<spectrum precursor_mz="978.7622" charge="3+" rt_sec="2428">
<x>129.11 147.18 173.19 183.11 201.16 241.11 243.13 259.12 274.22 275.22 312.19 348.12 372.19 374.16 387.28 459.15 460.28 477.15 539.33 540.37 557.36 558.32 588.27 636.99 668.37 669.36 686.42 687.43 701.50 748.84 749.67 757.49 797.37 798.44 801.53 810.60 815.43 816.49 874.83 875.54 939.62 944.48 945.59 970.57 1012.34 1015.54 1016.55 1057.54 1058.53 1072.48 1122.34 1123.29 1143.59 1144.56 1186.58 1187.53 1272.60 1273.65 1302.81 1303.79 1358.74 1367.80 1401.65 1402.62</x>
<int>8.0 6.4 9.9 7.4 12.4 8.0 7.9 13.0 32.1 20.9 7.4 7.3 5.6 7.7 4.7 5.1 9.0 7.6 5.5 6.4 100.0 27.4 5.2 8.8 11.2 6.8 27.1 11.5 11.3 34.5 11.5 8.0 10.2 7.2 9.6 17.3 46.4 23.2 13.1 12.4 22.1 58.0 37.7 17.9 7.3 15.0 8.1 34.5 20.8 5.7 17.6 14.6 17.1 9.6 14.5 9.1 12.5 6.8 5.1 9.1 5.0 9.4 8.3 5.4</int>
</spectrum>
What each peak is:
y1 +K	147.18
y3 +GA	275.22
y5 +GQ	460.28
y6 +P	557.36
y7 +E	686.42
y8 +E	815.43
y9 +E	944.48
y10 +L	1057.54
y11 +E	1186.58
y24²⁺	1367.80
b2 +VT	201.16
b4 +EG	387.28
b7 +TIR	757.49
b9 +EE	1015.54
b10 +Q	1143.59
b11 +E	1272.60
b11²⁺	636.99
b12 +E	1401.65
b12²⁺	701.50
b14²⁺ +CD	810.60
b15²⁺ +E	874.83
b16²⁺ +E	939.62
y1-H2O	129.11
y6-H2O	539.33
y6-NH3	540.37
y7-H2O	668.37
y8-H2O	797.37
y24-H2O²⁺	1358.74
b2-H2O	183.11
b3-H2O	312.19
b14-H2O²⁺	801.53
a2	173.19
y6 13C	558.32
y7 13C	687.43
y8 13C	816.49
y9 13C	945.59
b9 13C	1016.55
y10 13C	1058.53
b10 13C	1144.56
y11 13C	1187.53
b11 13C	1273.65
b12 13C	1402.62
Call: VTEGTIREEQEECDEELEEEPGQGAK, probability 99%
Mass error: -2.5 ppm
Backbone bonds with an ion: 17 of 25
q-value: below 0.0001
Protein: Band 4.1-like protein 2 (Epb41l2, O70318)
Position in protein: 744-769
Organism: Mus musculus
Order taken from the database: V1-T2, E3-G4, T5-R7, C13-D14, G22-Q23, G24-A25

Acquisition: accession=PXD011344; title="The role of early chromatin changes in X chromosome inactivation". Origin (species): Mus musculus. Sample conditions: strain: TX1072 female embryonic stem cell line or derived clone; material: embryonic stem cell nuclear extract; extract: anti-FLAG immunoprecipitation, on-bead digest. Cleavage enzyme: trypsin. Peptides were fragmented with HCD and the spectra were recorded on Orbitrap Fusion. Fragment tolerance: 0.5 m/z.